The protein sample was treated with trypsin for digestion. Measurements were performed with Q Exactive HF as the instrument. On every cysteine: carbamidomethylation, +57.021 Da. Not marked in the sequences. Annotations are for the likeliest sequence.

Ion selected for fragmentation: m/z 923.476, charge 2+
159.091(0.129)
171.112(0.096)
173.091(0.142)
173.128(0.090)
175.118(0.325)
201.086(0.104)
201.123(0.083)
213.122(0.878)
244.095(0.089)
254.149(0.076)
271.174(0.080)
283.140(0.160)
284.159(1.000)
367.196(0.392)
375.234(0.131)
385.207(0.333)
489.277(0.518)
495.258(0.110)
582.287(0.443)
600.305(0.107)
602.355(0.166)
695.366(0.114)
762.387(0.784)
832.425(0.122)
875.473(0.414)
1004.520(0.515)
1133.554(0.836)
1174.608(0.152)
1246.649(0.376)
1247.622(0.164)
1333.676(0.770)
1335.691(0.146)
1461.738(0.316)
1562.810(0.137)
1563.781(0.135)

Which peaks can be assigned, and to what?
internal VA (171.11), internal AT (173.09), internal SL-28 (173.13), y1 (175.12), internal SL (201.12), b2 (213.12), y2-17 (271.17), b3 (284.16), b4-18 (367.20), y3 (375.23), b4 (385.21), y4 (489.28), b5-18 (495.26), b6-18 (582.29), b6 (600.31), y5 (602.36), b7-18 (695.37), y6 (762.39), y7 (875.47), y8 (1004.52), y9 (1133.55), y10 (1246.65), y11 (1333.68), y12 (1461.74), y13 (1562.81)

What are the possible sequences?
1) [Acetyl]-AVATQSLEELCINSIR (confident, 99%)

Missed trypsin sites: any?
No.

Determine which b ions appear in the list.
b2, b3, b4 and b6.